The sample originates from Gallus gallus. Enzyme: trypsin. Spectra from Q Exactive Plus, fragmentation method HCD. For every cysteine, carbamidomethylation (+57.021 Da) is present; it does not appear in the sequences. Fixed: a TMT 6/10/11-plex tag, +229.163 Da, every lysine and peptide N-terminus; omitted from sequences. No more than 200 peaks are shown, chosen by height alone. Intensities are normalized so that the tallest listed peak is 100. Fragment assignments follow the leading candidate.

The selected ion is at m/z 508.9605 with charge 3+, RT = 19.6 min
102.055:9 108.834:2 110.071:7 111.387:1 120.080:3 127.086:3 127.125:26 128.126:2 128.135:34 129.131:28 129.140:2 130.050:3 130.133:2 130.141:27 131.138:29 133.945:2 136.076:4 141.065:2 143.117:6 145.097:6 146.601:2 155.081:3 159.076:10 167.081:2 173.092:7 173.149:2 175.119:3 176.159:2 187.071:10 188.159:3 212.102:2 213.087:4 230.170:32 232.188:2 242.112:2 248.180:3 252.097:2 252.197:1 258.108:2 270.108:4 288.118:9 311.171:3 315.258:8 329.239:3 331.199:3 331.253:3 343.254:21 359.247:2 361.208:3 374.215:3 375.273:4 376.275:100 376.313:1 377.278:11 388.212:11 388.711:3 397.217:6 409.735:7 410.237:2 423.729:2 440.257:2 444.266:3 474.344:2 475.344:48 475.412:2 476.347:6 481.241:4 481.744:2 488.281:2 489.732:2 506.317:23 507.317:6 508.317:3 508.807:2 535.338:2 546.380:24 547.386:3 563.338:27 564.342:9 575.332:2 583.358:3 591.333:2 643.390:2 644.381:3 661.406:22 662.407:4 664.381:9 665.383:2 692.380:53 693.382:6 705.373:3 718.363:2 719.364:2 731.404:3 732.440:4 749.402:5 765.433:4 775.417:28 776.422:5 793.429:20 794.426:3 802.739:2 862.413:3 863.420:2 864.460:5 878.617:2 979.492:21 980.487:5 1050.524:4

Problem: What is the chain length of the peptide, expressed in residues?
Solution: The peptide is 10 residues long.

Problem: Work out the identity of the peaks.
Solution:
mz,ion
376.275,y1
692.380,b4
475.344,y2
128.135,tag reporter
230.170,whole tag
131.138,tag reporter
129.131,tag reporter
775.417,b5-H2O
130.141,tag reporter
563.338,b3
127.125,tag reporter
546.380,y3
506.317,b2
661.406,y4
979.492,b7
343.254,b1
793.429,b5
377.278,y1 iso1
187.071,GE internal
159.076,GE-CO internal
288.118,GET internal
564.342,b3 iso1
664.381,a4
102.055,imm(E)
315.258,a1
173.092,TA internal
693.382,b4 iso1
145.097,TA-CO internal
476.347,y2 iso1
507.317,b2 iso1
776.422,b5-H2O iso1
980.487,b7 iso1
864.460,b6
270.108,GET-H2O internal
1050.524,b8
732.440,y5
765.433,a5
662.407,y4 iso1
136.076,imm(Y)
794.426,b5 iso1
155.081,TA-H2O internal
644.381,y4-NH3
547.386,y3 iso1
508.317,b2 iso2
128.126,tag reporter
535.338,a3
359.247,y1-NH3
665.383,a4 iso1
130.133,tag reporter
258.108,ADA internal
129.140,tag reporter

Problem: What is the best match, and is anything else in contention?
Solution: IYGETADAVK (prob. 99%)

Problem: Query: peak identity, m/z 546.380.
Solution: Peak m/z 546.380 -> y3: the last 3 residues (AVK), charge 1+.

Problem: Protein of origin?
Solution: FMR1 autosomal homolog 1 (FXR1, A0A8V0YXD7), residues 264 to 273; number of other genes with the same peptide: 1.

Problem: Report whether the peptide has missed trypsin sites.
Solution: It has none.